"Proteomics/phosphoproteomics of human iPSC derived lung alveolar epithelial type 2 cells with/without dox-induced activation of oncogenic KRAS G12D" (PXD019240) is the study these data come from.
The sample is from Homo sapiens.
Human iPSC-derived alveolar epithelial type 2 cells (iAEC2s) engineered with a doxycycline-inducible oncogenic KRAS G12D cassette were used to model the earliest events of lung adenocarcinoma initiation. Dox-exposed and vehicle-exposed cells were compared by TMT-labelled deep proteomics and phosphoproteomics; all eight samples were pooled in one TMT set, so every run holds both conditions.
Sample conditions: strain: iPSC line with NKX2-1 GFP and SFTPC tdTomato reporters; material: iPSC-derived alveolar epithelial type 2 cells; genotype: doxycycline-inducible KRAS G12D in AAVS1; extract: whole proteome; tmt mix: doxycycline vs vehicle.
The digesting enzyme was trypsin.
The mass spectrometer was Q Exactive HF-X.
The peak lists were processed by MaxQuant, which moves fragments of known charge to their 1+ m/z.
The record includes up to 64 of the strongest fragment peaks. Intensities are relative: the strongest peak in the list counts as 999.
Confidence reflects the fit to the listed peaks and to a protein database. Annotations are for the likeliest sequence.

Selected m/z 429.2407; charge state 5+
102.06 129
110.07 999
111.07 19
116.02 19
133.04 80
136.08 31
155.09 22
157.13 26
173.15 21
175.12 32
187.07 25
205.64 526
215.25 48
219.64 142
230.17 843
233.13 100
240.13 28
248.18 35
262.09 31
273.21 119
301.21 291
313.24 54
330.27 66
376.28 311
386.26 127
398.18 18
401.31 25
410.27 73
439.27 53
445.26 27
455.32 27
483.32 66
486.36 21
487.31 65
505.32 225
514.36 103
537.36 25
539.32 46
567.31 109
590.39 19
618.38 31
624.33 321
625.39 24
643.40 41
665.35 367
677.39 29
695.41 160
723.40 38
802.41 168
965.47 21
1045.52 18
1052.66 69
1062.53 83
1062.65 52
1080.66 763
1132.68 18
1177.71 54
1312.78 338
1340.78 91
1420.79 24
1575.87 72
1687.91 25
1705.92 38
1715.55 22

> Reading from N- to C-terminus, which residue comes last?
Lysine, i.e. K.

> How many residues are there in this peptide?
Length: 12 residues.

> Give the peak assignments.
  376.28 y_1
  505.32 y_2
  665.35 y_3
  802.41 y_4
  965.47 y_5
  1062.53 y_6
  1575.87 y_9
  301.21 b_1
  219.64 b_2(2+)
  567.31 b_3
  624.33 b_4
  723.40 b_5
  1080.66 b_6
  1177.71 b_7
  1340.78 b_8
  487.31 y_2-18
  1687.91 y_10-17
  1062.65 b_6-18
  273.21 a_1
  410.27 a_2
  539.32 a_3
  695.41 a_5
  1052.66 a_6
  1312.78 a_8
  187.07 int(EG)
  398.18 int(PYH)
  455.32 int(K[TMT6plex]P)
  514.36 int(GVK[TMT6plex])
  618.38 int(K[TMT6plex]PY)
  643.40 int(EGVK[TMT6plex])
  102.06 immonium E
  110.07 immonium H
  133.04 immonium C(cam)
  136.08 immonium Y
  230.17 intact tag

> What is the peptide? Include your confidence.
[TMT6plex]-AHEGVK[TMT6plex]PYHC[Carbamidomethyl]EK[TMT6plex], 0.99